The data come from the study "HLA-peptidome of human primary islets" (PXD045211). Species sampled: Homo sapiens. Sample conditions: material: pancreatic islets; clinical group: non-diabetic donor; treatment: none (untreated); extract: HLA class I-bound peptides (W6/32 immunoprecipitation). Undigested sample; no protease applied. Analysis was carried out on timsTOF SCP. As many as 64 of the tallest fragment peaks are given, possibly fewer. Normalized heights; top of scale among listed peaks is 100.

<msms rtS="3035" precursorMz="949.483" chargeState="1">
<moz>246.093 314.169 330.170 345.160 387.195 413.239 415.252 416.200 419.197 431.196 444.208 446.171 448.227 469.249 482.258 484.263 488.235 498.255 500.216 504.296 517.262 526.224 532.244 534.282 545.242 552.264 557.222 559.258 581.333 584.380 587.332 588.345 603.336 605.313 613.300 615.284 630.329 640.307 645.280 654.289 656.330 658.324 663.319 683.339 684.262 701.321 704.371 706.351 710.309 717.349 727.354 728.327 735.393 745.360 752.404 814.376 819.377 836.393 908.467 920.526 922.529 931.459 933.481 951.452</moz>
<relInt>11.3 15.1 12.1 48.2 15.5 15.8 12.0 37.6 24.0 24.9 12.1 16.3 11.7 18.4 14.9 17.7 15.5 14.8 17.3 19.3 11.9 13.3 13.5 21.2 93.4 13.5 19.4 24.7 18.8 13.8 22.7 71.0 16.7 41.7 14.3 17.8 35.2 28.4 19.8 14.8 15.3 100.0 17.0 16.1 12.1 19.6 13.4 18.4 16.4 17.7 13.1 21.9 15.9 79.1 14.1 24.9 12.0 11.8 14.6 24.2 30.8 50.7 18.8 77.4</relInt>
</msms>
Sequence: NMVAELSSV - very high
Monoisotopic mass: 948.4586 Da; Explained intensity: 44%; Cleavages seen: 6 of 8; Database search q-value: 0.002; Protein: Sphingosine-1-phosphate lyase 1 (SGPL1, O95470); Protein positions: 536-544; Taxon: Homo sapiens; Observed mass: 948.476 Da
Matched peaks:
658.324 → b6
545.242 → b5
745.360 → b7
931.459 → parent-H2O
345.160 → b3
605.313 → y6
416.200 → b4
630.329 → a6
640.307 → b6-H2O
431.196 → MVAE internal
814.376 → b8-H2O
728.327 → b7-NH3
534.282 → y5
413.239 → VAEL internal
314.169 → AEL internal
704.371 → y7
727.354 → b7-H2O
330.170 → ELS internal
246.093 → b2